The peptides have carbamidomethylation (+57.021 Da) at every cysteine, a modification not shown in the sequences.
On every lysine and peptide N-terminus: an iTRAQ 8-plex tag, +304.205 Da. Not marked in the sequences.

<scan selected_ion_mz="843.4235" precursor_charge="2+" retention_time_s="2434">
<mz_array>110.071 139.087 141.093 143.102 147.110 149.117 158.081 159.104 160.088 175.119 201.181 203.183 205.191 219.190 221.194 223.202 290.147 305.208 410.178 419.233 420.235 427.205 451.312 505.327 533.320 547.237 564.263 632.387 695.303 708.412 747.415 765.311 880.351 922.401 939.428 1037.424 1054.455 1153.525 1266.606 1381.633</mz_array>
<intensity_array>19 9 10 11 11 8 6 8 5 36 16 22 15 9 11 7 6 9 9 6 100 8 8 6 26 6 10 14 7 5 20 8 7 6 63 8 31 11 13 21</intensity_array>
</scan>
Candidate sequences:
  DIVN[+0.9840]MLMHHDR - firm
Molecular formula: C64[13C]7H116N21[15N]O21S2
Bond coverage: 9 of 10
Observed mass: 1684.832 Da
Fragment assignments: 420.235 is b1 | 939.428 is y7 | 175.119 is y1 | 1054.455 is y8 | 533.320 is b2 | 747.415 is b4 | 110.071 is imm(H) | 632.387 is b3 | 1266.606 is y10 | 1153.525 is y9 | 564.263 is y4 | 410.178 is y3-NH3 | 1037.424 is y8-NH3 | 427.205 is y3 | 695.303 is y5 | 505.327 is a2 | 922.401 is y7-NH3 | 547.237 is y4-NH3 | 290.147 is y2

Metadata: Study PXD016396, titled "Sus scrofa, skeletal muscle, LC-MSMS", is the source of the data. Origin (species): Sus scrofa domesticus. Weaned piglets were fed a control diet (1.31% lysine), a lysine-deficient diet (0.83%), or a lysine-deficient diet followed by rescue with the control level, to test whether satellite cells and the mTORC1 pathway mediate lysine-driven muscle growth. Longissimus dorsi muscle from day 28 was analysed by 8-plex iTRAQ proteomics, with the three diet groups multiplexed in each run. Sample details: run type: fraction series; strain: Duroc x Landrace x Large White crossbred; material: longissimus dorsi skeletal muscle; multiplexed diets: control (1.31% lysine), lysine deficiency (0.83% lysine), lysine rescue, pooled reference; fraction: 10. The sample was digested using trypsin. Measured on Orbitrap Fusion (HCD).